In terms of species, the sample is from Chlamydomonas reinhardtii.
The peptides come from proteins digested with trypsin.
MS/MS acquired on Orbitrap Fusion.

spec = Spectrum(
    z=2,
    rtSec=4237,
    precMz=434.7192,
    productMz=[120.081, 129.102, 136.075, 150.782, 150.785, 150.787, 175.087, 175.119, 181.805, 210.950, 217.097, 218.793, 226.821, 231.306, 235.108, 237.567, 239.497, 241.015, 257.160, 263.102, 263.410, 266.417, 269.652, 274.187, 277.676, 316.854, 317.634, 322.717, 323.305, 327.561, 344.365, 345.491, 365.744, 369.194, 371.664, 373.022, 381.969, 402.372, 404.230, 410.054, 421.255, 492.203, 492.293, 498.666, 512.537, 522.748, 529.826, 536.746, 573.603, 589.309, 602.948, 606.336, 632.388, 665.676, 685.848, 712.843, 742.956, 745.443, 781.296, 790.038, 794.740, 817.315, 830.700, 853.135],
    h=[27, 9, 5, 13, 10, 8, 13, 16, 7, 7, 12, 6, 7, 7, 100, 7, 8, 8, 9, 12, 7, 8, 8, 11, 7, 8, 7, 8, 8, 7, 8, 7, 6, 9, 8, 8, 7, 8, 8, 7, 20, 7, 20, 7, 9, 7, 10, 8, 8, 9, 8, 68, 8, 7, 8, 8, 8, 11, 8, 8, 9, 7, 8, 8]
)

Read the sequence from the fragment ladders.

From precursor m/z 434.7192 and charge 2+, the neutral mass comes to 867.424 Da.

y ions, from the C-terminus, starting at water plus a proton (19.018):
y1 175.119: +156.101 = R
y2 274.187: +99.068 = V
y3 421.255: +147.068 = F
y4 492.293: +71.038 = A
y5 606.336: +114.043 = N
Delta mass, final y ion to intact peptide (MH+): 262.10 = maybe D + F, or M + M; order not shown

That gives {262.10}NAFVR; these steps do not settle the rest.

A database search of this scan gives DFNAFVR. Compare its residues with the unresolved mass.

262.10 = DF (calculated 262.095)
The peptide's calculated mass is 867.424 Da.

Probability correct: 99%
Interpreted peaks: 120.08 (imm. F); 175.12 (y1); 235.11 (a2); 257.16 (y2-NH3); 263.10 (b2); 274.19 (y2); 404.23 (y3-NH3); 421.26 (y3); 492.29 (y4); 589.31 (y5-NH3); 606.34 (y5)